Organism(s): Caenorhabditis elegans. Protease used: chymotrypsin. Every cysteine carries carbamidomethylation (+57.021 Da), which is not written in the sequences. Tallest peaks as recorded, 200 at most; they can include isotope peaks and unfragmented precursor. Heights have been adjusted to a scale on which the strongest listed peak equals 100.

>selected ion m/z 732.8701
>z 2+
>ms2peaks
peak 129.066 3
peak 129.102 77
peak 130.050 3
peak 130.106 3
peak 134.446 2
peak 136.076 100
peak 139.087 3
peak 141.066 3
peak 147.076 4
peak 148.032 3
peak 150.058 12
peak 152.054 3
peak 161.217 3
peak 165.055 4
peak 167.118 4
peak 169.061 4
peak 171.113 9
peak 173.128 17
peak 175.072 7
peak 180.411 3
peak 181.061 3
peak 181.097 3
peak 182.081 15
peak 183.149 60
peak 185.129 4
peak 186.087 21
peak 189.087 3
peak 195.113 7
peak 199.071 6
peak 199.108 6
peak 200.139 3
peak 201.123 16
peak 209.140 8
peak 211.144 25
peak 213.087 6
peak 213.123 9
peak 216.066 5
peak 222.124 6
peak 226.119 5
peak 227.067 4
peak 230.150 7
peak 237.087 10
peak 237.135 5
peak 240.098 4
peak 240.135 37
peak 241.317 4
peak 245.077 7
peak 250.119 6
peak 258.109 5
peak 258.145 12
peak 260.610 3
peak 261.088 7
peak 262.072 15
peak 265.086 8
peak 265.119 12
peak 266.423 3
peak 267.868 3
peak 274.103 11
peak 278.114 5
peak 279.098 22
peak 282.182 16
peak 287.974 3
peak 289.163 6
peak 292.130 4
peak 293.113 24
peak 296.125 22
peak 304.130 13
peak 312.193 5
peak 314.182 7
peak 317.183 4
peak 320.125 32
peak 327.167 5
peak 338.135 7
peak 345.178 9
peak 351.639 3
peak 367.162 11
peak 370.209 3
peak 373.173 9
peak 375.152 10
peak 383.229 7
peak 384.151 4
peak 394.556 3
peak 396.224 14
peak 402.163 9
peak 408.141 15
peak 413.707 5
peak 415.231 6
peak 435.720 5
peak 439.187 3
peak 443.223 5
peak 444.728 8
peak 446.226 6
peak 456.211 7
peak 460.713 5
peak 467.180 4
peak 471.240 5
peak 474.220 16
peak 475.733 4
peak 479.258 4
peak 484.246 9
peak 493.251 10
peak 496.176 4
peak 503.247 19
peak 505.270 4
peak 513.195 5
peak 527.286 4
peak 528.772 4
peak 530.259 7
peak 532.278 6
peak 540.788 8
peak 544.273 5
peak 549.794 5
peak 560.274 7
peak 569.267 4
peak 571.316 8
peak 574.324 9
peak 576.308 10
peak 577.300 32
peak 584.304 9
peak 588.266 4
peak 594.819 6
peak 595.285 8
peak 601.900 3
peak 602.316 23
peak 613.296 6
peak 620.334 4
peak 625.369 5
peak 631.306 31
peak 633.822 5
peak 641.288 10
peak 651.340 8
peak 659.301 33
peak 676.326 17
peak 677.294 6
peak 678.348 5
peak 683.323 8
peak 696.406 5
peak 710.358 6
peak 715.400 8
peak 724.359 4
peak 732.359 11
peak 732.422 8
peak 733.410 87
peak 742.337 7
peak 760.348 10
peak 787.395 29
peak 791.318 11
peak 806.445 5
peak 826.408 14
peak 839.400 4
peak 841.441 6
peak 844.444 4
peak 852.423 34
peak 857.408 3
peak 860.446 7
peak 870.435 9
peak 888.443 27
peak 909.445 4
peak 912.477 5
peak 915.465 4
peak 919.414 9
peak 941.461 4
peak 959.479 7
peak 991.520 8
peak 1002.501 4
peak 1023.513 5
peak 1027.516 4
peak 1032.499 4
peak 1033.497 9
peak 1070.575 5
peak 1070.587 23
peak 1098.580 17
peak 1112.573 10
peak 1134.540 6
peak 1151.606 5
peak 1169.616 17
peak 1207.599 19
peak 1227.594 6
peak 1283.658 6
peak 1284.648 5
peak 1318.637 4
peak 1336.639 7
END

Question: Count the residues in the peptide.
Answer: It has 14 residues.

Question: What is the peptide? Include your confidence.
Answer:
- KESEGGAKTPIANY, near certain

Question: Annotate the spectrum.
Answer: 182.081 y1; 296.125 y2; 367.162 y3; 577.300 y5; 678.348 y6; 806.445 y7; 991.520 y10; 1207.599 y12; 1336.639 y13; 258.145 b2; 345.178 b3; 474.220 b4; 588.266 b6; 659.301 b7; 787.395 b8; 888.443 b9; 444.728 b9++; 493.251 b10++; 1098.580 b11; 549.794 b11++; 1169.616 b12; 1283.658 b13; 278.114 y2-H2O; 279.098 y2-NH3; 560.274 y5-NH3; 860.446 y8-NH3; 1318.637 y13-H2O; 240.135 b2-H2O; 327.167 b3-H2O; 456.211 b4-H2O; 641.288 b7-H2O; 870.435 b9-H2O; 435.720 b9-H2O++; 484.246 b10-H2O++; 540.788 b11-H2O++; 1151.606 b12-H2O; 576.308 b12-H2O++; 633.822 b13-NH3++; 230.150 a2; 317.183 a3; 446.226 a4; 631.306 a7; 1070.587 a11; 724.359 p-NH3++; 186.087 int GGA; 274.103 int SEG; 282.182 int PIA; 312.193 int TPI; 314.182 int GGAK; 383.229 int TPIA; 396.224 int PIAN; 136.076 immonium Y

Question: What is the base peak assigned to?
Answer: The ion observed at m/z 136.076 is immonium Y. It represents the immonium ion of tyrosine.

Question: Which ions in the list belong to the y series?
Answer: y1, y2, y3, y5, y6, y7, y10, y12 and y13.

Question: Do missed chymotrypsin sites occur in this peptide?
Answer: Count: 0.